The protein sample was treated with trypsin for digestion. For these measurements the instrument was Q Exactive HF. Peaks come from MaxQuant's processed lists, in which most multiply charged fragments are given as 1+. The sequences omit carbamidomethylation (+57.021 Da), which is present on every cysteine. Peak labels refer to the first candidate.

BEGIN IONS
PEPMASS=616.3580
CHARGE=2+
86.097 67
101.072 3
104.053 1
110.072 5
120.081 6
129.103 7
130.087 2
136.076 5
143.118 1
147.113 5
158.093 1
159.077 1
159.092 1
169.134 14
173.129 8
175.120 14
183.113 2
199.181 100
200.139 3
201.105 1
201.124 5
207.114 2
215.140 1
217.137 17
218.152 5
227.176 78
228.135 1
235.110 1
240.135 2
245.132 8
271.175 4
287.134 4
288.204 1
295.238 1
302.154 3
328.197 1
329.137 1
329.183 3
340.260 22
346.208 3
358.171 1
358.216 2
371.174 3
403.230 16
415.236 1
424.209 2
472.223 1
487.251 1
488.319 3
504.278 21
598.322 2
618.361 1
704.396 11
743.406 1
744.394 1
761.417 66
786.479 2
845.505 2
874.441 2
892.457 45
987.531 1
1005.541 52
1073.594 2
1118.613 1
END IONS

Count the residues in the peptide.
It contains 12 residues.

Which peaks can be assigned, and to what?
y1 = 147.11, y2 = 218.15, y3 = 346.21, y4 = 403.23, y5 = 504.28, y7 = 704.40, y8 = 761.42, y9 = 892.46, y10 = 1005.54, b2 = 227.18, b3 = 340.26, y1-H2O = 129.10, y1-NH3 = 130.09, y2-H2O = 200.14, y2-NH3 = 201.12, y3-H2O = 328.20, y3-NH3 = 329.18, y5-NH3 = 487.25, y8-H2O = 743.41, y8-NH3 = 744.39, y9-H2O = 874.44, y10-H2O = 987.53, a2 = 199.18, int(TG) = 159.08, int(IT) = 215.14, int(LM-CO) = 217.14, int(LM) = 245.13, int(TGQ) = 287.13, int(LMG) = 302.15, int(TGQA) = 358.17, int(ILM) = 358.22, int(ILMG) = 415.24, imm(L/I) = 86.10, imm(Q) = 101.07, imm(M) = 104.05

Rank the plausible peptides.
1. LILMGSITGQAK (prob. 99%)

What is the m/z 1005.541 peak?
The annotation at m/z 1005.541 is y10, which stands for the last 10 residues (LMGSITGQAK), charge 1+.

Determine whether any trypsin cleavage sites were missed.
No.